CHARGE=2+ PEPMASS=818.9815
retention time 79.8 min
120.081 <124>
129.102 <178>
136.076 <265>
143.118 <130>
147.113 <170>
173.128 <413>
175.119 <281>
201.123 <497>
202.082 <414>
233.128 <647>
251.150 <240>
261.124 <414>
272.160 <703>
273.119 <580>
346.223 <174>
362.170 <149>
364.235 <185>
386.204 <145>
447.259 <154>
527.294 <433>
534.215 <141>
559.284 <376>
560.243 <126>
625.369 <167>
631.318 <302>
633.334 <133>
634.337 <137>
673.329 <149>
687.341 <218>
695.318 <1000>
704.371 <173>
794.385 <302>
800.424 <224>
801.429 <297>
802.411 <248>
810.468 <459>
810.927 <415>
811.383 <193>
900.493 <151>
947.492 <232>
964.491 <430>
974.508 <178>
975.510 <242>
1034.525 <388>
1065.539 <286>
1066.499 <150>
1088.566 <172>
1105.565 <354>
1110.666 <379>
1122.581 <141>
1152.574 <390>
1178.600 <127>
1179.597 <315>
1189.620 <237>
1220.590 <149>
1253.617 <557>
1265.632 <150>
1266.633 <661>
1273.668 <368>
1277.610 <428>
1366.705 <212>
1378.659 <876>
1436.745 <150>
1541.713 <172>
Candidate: RAAIDLNVPLITNAR
Confidence in the match: low, 60%
Could also be: none of these, low, 40%
Observed mass: 1635.948 Da
Peak labels:
175.119	y1
527.294	b5
810.468	precursor-NH3^2+
1110.666	y10
Likely interfering peptide: NSALTSTGLVPFM[Oxidation]ER [z=2] - b2 202.082, b3 273.119, b4 386.204, y5 695.318, y6 794.385, y8 964.491, y9 1065.539, y10 1152.574, y11 1253.617, y12 1366.705

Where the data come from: The proteins had been digested by trypsin. For these measurements the instrument was Orbitrap Exploris 480 and fragmentation was done by HCD.